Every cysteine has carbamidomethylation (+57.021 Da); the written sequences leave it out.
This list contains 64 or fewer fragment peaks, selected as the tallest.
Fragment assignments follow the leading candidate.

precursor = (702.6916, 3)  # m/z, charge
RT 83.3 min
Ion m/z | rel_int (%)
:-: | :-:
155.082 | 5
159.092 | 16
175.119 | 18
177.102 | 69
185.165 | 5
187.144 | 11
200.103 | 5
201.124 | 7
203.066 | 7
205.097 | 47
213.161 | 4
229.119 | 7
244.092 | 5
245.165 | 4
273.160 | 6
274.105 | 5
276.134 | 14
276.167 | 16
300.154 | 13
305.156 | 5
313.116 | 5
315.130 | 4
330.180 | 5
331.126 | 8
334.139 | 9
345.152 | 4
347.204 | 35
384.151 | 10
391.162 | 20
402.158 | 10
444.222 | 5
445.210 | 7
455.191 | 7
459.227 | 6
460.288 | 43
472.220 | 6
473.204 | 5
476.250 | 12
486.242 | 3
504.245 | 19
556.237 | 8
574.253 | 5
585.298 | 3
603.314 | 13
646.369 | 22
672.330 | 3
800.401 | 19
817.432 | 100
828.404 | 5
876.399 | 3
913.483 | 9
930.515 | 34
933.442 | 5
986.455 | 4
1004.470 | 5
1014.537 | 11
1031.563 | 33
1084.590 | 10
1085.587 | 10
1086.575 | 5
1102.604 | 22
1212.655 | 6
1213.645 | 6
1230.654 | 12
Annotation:
- 175.119: y1
- 276.167: y2
- 347.204: y3
- 460.288: y4
- 646.369: y5
- 817.432: y7
- 930.515: y8
- 1031.563: y9
- 1102.604: y10
- 1230.654: y12
- 205.097: b2
- 276.134: b3
- 391.162: b4
- 504.245: b5
- 603.314: b6
- 1004.470: b11
- 330.180: y3-NH3
- 800.401: y7-NH3
- 913.483: y8-NH3
- 1014.537: y9-NH3
- 1084.590: y10-H2O
- 1212.655: y12-H2O
- 585.298: b6-H2O
- 672.330: b7-H2O
- 986.455: b11-H2O
- 177.102: a2
- 476.250: a5
- 185.165: int(LV-CO)
- 200.103: int(AGA)
- 201.124: int(DL-CO)
- 203.066: int(SD)
- 213.161: int(LV)
- 229.119: int(DL)
- 244.092: int(DAG)
- 274.105: int(SDA)
- 300.154: int(ADL)
- 315.130: int(DAGA)
- 331.126: int(SDAG)
- 334.139: int(FAD)
- 159.092: immonium W
- 1085.587: y10-H2O iso1
ID: GFADLVSDAGAATLNGWLATR - 99%
Monoisotopic mass: 2105.0542 Da
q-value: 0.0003
Order not fixed by the main ion series: G1-F2, S7-A9, G10-A11, N15-G16

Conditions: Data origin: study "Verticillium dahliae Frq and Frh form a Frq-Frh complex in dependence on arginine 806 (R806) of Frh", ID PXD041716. The sample derives from Verticillium dahliae JR2. Conditions of this sample: strain: JR2; material: mycelium; medium: simulated xylem medium (liquid); time: 2 days. Digest: trypsin. Instrument: Q Exactive HF; fragmentation: HCD.